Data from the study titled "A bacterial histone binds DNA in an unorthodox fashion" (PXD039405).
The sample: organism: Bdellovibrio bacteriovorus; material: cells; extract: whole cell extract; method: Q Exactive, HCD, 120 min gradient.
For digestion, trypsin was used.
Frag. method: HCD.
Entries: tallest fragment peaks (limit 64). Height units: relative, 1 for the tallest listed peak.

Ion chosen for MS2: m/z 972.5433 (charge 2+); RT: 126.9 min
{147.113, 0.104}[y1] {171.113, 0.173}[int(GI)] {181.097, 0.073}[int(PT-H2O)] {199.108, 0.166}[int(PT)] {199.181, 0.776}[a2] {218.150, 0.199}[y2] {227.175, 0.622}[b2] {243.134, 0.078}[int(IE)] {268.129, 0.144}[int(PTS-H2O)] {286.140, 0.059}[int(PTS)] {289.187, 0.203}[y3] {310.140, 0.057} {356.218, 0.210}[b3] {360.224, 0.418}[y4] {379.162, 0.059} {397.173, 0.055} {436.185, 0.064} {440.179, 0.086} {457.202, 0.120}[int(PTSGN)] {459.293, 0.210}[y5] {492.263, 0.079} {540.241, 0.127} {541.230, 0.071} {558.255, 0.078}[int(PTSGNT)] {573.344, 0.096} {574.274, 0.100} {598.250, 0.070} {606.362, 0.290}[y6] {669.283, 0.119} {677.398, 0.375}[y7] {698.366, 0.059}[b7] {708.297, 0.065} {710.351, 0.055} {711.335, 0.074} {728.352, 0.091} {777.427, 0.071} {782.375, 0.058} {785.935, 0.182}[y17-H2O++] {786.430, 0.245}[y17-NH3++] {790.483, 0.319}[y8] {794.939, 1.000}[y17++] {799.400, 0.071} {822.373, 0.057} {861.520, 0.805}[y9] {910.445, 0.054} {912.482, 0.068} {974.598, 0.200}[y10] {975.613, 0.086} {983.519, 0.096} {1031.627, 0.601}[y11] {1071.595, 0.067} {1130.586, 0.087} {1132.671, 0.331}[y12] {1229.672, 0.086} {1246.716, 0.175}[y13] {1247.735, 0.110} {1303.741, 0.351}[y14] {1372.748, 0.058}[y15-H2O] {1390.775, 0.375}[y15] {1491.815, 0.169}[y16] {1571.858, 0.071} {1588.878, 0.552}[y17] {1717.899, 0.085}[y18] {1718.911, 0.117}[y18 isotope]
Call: IIEPTSGNTGIALAFVAAAK (fair); or ILEPTSGNTGIALAFVAAAK (speculative)